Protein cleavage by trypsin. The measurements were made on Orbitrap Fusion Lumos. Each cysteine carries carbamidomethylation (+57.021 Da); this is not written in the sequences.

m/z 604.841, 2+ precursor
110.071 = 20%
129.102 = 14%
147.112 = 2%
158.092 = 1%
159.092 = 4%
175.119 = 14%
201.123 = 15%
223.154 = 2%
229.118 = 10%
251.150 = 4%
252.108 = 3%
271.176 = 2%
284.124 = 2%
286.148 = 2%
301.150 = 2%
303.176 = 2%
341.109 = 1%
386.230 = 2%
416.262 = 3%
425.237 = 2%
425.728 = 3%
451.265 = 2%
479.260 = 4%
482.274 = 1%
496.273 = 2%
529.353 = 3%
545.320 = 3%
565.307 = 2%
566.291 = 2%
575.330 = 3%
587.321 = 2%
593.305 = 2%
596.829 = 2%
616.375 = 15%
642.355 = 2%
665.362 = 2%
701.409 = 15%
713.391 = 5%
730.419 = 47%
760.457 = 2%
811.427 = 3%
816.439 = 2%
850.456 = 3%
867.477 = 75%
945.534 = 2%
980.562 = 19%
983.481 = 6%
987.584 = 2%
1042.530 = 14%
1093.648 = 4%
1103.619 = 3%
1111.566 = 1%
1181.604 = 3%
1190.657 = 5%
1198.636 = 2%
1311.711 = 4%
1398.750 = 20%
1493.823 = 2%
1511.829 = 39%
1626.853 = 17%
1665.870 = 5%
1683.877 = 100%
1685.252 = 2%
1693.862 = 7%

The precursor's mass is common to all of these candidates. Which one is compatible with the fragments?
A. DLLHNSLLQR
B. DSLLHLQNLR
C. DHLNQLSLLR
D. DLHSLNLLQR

A. b and y ions with a match: 11 for A, 3 for B, 2 for C and 8 for D.

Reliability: 99%
Interpreted peaks: immonium H at 110.071; y1-NH3 at 158.092; y1 at 175.119; a2 at 201.123; int(LH-CO) at 223.154; b2 at 229.118; int(LH) at 251.150; int(HN) at 252.108; y2-NH3 at 286.148; y2 at 303.176; y3 at 416.262; y7-H2O²⁺ at 425.237; y7-NH3²⁺ at 425.728; a4 at 451.265; b4 at 479.260; y8-NH3²⁺ at 482.274; a5 at 565.307; b5 at 593.305; y5 at 616.375; y6-NH3 at 713.391; y6 at 730.419; y7-NH3 at 850.456; y7 at 867.477; y8 at 980.562; y9 at 1093.648
Likely co-fragmented peptide: KGDLSLRPEDGVWALR [z=3] - b3 at 301.150; y4 at 545.320; y6 at 701.409; y7 at 816.439; y9 at 1042.530; b10 at 1111.566; y10 at 1198.636; y11 at 1311.711; y12 at 1398.750; y13 at 1511.829; y14 at 1626.853; y15 at 1683.877